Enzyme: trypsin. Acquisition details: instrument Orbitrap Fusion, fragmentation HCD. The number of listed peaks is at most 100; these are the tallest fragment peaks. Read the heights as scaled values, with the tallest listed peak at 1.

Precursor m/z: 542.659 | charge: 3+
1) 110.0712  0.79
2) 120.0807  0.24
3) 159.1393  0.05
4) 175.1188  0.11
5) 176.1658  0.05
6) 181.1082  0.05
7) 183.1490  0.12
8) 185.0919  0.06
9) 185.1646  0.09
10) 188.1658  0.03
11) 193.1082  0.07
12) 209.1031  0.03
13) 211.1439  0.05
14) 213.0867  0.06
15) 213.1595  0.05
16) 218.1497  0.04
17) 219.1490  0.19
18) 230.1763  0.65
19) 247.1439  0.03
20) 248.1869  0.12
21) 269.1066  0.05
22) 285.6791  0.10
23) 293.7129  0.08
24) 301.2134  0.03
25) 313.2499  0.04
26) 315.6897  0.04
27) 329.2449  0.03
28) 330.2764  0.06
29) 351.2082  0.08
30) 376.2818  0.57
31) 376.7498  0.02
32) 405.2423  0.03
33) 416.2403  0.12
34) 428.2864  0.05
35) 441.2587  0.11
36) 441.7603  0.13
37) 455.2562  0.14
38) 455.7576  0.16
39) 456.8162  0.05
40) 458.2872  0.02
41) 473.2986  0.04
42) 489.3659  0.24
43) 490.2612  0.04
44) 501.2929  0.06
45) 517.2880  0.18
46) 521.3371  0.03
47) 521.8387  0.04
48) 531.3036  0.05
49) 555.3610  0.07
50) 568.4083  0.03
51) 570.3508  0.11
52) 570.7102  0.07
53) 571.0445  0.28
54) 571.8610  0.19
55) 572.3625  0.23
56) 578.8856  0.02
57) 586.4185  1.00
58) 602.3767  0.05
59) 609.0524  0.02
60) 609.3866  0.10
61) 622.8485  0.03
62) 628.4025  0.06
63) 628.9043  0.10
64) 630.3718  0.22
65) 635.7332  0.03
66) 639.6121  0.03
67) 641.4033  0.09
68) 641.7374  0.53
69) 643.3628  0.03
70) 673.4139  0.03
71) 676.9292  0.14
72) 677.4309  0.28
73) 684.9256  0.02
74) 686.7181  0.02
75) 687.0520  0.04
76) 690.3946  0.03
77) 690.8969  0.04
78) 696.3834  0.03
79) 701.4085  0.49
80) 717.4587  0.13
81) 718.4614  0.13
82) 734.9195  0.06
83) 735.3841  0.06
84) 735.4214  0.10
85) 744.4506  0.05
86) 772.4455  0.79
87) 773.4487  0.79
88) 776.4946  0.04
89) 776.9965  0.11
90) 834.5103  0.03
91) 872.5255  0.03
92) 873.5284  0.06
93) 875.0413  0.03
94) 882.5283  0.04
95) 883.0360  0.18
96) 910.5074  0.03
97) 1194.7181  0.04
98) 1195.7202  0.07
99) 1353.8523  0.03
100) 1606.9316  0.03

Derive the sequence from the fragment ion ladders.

Neutral mass 1624.955 Da (precursor m/z 542.659, 3+).

Series: y; read from: C-terminus; start: water plus a proton (19.018):
y1 376.2818: +357.2640 = K(+229.16)
y2 489.3659: +113.0841 = L/I
y3 586.4185: +97.0526 = P
y4 717.4587: +131.0402 = M
MH+ minus the last y ion: 908.50 = unidentified residues

b series from the N-terminal end, starting value H+ (1.007):
b1 301.2134: +300.2061 = A with the terminal +229.16
b2 416.2403: +115.0269 = D
b3 517.2880: +101.0477 = T
b4 630.3718: +113.0838 = L/I
b5 701.4085: +71.0367 = A
b6 772.4455: +71.0370 = A

b 772.4455 plus y 717.4587 differs from the neutral mass plus two protons by 137.07 = H

This spectrum was matched to (+229.16)-ADTIAAHMPLK(+229.16), which has a computed mass of 1624.938 Da. These steps cannot tell L from I.

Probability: 99%
Explained peaks: 110.0712: imm. H, 293.7129: y3²⁺, 301.2134: b1, 376.2818: y1, 416.2403: b2, 455.2562: b7²⁺, 455.7576: b7²⁺+i, 489.3659: y2, 517.2880: b3, 568.4083: y3-H2O, 586.4185: y3, 602.3767: a4, 630.3718: b4, 673.4139: a5, 701.4085: b5, 717.4587: y4, 744.4506: a6, 772.4455: b6, 773.4487: b6+i